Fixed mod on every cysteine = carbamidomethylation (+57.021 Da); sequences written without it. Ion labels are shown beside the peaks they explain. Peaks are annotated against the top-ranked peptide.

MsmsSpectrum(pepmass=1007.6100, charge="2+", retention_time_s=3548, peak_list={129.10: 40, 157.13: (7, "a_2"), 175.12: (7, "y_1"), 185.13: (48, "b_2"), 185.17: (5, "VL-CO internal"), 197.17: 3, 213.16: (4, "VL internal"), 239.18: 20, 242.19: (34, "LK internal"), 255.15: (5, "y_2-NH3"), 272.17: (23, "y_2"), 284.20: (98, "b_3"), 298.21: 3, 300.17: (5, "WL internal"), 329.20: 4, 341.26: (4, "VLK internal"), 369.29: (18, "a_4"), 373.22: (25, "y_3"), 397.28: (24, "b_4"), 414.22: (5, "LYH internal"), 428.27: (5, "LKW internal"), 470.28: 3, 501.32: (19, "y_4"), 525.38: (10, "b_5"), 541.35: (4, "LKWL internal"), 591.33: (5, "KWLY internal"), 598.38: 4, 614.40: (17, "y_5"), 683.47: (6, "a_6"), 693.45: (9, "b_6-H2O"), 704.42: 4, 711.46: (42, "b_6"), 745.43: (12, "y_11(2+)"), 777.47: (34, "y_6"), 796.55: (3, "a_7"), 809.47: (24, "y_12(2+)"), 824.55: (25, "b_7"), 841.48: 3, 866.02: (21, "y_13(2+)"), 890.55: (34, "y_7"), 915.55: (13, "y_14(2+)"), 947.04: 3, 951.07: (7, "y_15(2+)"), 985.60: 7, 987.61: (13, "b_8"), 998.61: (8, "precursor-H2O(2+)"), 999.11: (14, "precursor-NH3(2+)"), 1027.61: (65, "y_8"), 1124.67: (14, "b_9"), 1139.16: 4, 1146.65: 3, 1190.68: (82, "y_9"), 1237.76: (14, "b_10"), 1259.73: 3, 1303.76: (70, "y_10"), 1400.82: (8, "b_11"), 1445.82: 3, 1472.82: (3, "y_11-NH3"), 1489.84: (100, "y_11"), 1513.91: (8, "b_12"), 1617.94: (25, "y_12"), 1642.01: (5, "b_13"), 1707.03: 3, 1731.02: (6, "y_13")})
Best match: IAVLKWLYHLYIKTPR
Probability: 99%
Mass error: +6.3 ppm
Bonds covered: 15 of 15
Source protein: Protein VAC14 homolog (VAC14, Q08AM6)
Residues: 419-434
Residues the ladder does not order: none

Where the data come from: Sample source (organism): Homo sapiens. The protease here was trypsin. Peptides were fragmented with HCD.